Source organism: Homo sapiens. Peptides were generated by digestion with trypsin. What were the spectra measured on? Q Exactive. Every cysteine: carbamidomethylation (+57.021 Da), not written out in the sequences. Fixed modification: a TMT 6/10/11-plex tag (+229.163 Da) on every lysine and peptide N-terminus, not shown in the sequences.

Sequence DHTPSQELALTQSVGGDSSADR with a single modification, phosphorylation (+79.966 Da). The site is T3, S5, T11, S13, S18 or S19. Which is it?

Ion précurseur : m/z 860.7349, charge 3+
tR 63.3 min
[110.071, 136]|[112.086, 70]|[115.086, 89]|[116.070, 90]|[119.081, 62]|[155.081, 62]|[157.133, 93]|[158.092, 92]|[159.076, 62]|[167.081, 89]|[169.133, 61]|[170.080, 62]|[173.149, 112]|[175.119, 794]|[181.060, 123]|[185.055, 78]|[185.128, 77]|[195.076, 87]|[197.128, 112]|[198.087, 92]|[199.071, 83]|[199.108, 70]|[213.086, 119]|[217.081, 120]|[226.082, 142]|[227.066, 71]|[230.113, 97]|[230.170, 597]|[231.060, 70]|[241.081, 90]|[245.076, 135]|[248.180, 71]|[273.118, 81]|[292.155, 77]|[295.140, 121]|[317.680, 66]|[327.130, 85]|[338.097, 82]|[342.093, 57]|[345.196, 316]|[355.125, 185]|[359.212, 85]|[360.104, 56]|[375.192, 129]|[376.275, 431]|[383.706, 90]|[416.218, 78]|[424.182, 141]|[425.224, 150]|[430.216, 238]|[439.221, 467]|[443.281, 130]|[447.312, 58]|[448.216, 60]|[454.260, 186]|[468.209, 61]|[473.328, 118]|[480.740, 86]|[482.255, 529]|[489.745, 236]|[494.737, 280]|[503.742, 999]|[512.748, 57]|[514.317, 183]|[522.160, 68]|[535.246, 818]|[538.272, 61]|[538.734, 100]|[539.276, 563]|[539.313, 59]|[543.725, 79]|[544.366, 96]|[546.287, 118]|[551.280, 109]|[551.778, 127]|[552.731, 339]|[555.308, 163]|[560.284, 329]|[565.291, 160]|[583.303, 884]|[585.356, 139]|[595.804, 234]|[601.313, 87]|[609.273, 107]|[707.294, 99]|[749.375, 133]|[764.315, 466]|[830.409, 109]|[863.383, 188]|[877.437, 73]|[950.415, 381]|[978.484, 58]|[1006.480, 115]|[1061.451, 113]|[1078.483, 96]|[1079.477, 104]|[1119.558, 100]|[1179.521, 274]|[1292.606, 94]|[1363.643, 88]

Agreement with b3(2+) at 292.155 and b3 at 583.303 is found for S5 but not for T3. On the basis of b5(2+) at 424.182, b7(2+) at 552.731 and y12 at 1179.521, the site that fits is S5, not T11. S5, not S13, is consistent with b7(2+) at 552.731, y10 at 950.415 and y12 at 1179.521. The modification resides on S5; written in full, DHTPS[+79.9663]QELALTQSVGGDSSADR.

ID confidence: 0.98
Peak annotations: 110.071: immonium H, 112.086: immonium R-17, 157.133: int. LA-28, 158.092: y1-17, 159.076: int. SA, 175.119: y1, 185.128: int. LA, 199.108: int. TP, 230.113: int. TQ, 230.170: whole tag, 273.118: y2-17, 292.155: b3(2+), 345.196: b1, 375.192: b5-98(2+), 424.182: b5(2+), 439.221: b6-98(2+), 448.216: y4, 454.260: a2, 482.255: b2, 503.742: b7-98(2+), 522.160: int. PS[+79.9663]QE, 535.246: y5, 543.725: b7-18(2+), 552.731: b7(2+), 555.308: a3, 560.284: b8-98(2+), 565.291: b3-18, 583.303: b3, 595.804: b9-98(2+), 609.273: b8(2+), 707.294: y7, 749.375: b5-98, 764.315: y8, 863.383: y9, 877.437: b6-98, 950.415: y10, 1006.480: b7-98, 1061.451: y11-17, 1078.483: y11, 1079.477: y11 isotope, 1119.558: b8-98, 1179.521: y12, 1292.606: y13, 1363.643: y14